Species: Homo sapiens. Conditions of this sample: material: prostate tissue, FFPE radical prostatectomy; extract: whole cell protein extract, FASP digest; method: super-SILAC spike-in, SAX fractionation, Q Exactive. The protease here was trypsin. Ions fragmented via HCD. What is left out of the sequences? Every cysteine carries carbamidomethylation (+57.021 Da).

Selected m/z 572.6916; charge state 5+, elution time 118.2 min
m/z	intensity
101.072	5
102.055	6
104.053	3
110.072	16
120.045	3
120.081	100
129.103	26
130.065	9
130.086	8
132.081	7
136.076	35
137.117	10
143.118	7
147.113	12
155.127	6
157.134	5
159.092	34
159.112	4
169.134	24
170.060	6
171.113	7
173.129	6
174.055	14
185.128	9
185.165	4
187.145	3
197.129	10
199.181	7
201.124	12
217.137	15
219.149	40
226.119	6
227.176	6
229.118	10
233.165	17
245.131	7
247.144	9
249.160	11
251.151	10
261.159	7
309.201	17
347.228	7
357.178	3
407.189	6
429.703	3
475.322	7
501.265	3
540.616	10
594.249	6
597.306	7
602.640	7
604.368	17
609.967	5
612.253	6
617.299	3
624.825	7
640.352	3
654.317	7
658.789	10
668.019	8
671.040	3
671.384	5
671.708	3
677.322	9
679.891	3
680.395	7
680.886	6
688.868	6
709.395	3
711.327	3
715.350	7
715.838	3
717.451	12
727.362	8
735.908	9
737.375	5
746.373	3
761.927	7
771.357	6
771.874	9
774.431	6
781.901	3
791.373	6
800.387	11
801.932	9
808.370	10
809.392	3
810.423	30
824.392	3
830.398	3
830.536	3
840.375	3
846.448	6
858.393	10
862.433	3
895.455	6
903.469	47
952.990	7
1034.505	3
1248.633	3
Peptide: FVIHCNSPVWGADKCEELLEKTVK - 99%
Share of listed intensity explained: 55%
Bond coverage: 15 of 23
Precursor neutral mass: 2858.422 Da
Order not shown by the fragments: F1-V2, I3-N6, A12-D13, C15-E17, T22-V23
Peak labels: 147.11: y1; 347.23: y3; 475.32: y4; 159.11: y4^3+; 604.37: y5; 717.45: y6; 830.54: y7; 1248.63: y10; 624.83: y10^2+; 688.87: y11^2+; 781.90: y13^2+; 810.42: y14^2+; 540.62: y14^3+; 903.47: y15^2+; 602.64: y15^3+; 952.99: y16^2+; 668.02: y17^3+; 247.14: b2; 771.36: b6; 858.39: b7; 429.70: b7^2+; 129.10: y1-18; 130.09: y1-17; 737.38: y12-18^2+; 840.38: b7-18; 219.15: a2; 830.40: a7; 169.13: internal PV-28; 173.13: internal TV-28; 197.13: internal PV; 199.18: internal LL-28; 201.12: internal TV; 227.18: internal LL; 251.15: internal IH; 102.06: E immonium; 110.07: H immonium; 120.08: F immonium; 159.09: W immonium